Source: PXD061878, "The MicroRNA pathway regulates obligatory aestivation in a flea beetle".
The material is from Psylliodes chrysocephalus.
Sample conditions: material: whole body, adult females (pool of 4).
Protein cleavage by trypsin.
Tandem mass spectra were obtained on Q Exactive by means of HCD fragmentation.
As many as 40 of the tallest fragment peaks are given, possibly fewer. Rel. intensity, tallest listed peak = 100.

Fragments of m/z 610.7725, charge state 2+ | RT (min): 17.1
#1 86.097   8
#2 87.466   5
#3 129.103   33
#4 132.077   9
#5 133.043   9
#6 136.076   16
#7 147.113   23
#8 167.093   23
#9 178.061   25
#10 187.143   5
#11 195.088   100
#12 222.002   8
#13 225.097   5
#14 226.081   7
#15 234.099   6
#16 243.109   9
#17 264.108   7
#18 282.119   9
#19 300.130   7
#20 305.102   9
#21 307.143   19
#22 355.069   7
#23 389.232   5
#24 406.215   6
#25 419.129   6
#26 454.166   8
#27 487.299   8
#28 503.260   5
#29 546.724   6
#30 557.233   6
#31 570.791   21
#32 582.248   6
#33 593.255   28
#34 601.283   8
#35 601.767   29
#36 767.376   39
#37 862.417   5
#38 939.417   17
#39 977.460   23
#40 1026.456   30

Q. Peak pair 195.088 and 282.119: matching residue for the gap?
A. Delta = 87.031; match: serine (S) (residue mass 87.032).

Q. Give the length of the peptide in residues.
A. The peptide is 11 residues long.

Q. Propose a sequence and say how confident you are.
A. GHSGDPLSYC[Carbamidomethyl]K
Estimated confidence: 99%

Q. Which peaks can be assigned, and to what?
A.
86.097  immonium L/I
129.103  y_1-H2O
133.043  immonium C(cam)
136.076  immonium Y
147.113  y_1
167.093  a_2
195.088  b_2
225.097  int HS
264.108  b_3-H2O
282.119  b_3
307.143  y_2
454.166  b_5
557.233  y_4
601.767  precursor-H2O^2
767.376  y_6
939.417  y_8
1026.456  y_9

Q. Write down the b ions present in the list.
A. b2, b3 and b5.

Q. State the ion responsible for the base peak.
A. For m/z 195.088, the assignment is b_2: the first 2 residues (GH), charge 1+.

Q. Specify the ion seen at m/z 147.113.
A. Peak m/z 147.113 -> y_1: the last residue (K), charge 1+.

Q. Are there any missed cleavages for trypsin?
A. Zero missed sites.